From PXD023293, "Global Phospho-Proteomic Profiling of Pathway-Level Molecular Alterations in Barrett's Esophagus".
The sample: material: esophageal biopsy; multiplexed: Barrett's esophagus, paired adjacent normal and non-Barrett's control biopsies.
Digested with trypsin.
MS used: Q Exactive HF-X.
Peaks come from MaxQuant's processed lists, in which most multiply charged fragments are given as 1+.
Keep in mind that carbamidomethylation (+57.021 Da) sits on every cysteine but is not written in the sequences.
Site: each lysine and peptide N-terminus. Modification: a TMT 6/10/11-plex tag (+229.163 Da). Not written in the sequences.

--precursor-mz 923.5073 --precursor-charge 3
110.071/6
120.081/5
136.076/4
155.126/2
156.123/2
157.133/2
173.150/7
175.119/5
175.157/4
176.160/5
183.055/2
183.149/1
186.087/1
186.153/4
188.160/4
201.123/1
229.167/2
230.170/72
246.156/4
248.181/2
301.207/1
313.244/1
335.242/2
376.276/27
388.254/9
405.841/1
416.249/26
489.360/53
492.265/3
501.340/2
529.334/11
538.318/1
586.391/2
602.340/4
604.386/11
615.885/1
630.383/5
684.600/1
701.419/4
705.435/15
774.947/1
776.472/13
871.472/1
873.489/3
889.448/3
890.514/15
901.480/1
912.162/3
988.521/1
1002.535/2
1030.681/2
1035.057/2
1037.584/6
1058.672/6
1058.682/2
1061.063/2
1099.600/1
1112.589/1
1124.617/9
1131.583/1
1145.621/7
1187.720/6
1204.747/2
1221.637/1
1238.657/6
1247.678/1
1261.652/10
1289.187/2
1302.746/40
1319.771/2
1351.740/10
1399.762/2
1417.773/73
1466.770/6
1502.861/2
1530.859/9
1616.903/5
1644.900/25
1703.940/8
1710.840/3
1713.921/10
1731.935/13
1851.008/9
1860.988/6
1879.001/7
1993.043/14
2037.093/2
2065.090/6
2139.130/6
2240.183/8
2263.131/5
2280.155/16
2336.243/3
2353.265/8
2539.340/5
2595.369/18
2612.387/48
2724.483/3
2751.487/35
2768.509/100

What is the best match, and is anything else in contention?
* WITAKEDDLNSFNATDLK | almost certain

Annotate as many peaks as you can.
ion	m/z
y(1)	376.276
y(2)	489.360
y(3)	604.386
y(4)	705.435
y(5)	776.472
y(6)	890.514
y(7)	1037.584
y(8)	1124.617
y(9)	1238.657
y(10)	1351.740
y(11)	1466.770
y(13)	1710.840
y(15)	2139.130
y(16)	2240.183
y(17)	2353.265
b(1)	416.249
b(2)	529.334
b(3)	630.383
b(4)	701.419
b(5)	1058.672
b(6)	1187.720
b(7)	1302.746
b(8)	1417.773
b(9)	1530.859
b(10)	1644.900
b(11)	1731.935
b(12)	1879.001
b(13)	1993.043
b(16)	2280.155
y(6)-NH3	873.489
y(9)-NH3	1221.637
y(15)-H2O 2+	1061.063
y(17)-NH3	2336.243
b(8)-H2O	1399.762
b(11)-H2O	1713.921
b(12)-H2O	1860.988
b(13)-NH3 2+	988.521
b(16)-NH3	2263.131
b(16)-H2O 2+	1131.583
a(1)	388.254
a(2)	501.340
a(5)	1030.681
a(9)	1502.861
a(10)	1616.903
a(11)	1703.940
a(12)	1851.008
precursor	2768.509
int NA	186.087
Imm-F	120.081
cleaved tag	230.170

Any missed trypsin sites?
The missed-cleavage count is 1, with no cut after K5.

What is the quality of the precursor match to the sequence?
The error is 0.0 ppm relative to the theoretical m/z of 923.5073.